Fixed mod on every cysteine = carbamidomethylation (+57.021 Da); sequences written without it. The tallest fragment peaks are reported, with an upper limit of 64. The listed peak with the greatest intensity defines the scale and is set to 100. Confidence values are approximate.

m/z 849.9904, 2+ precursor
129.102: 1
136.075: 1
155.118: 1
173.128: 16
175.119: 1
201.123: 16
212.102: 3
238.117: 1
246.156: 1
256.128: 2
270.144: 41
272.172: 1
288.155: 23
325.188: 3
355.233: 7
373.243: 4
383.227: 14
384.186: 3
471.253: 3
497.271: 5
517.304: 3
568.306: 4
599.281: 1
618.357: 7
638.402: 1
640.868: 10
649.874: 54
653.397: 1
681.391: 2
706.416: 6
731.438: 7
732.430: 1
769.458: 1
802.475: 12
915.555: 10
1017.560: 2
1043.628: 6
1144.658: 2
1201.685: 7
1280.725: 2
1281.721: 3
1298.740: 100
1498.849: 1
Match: SLSIPGTQLALTSLAAR
P(correct): 99%
Runners-up: none
PTMs: none
Molecular formula: C74H131N21O24
Theoretical neutral mass: 1697.9676 Da
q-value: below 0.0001
Protein match: Mitochondrial import receptor subunit TOM40 (NEZAVI_LOCUS15525, A0A9P0HTT6)
Residues: 195-211
Organism: Nezara viridula
Precursor neutral mass: 1697.966 Da
Labelled peaks: {"173.128": "a2", "175.119": "y1", "201.123": "b2", "238.117": "int. PGT-H2O", "246.156": "y2", "256.128": "int. PGT", "270.144": "b3-H2O", "288.155": "b3", "383.227": "b4-H2O", "384.186": "int. PGTQ", "497.271": "int. PGTQL", "517.304": "y5", "568.306": "int. PGTQLA", "618.357": "y6", "640.868": "y13-H2O^2", "649.874": "y13^2", "706.416": "y14^2", "731.438": "y7", "802.475": "y8", "915.555": "y9", "1043.628": "y10", "1144.658": "y11", "1201.685": "y12", "1280.725": "y13-H2O", "1281.721": "y13-NH3", "1298.740": "y13", "1498.849": "y15"}

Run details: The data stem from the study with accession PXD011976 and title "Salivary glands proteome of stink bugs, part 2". Sample: Nezara viridula. Recorded for this sample: material: salivary glands; sex and stage: mature female; extract: soluble protein extract, trypsin digest. The protease here was trypsin. These spectra were measured on Q Exactive Plus.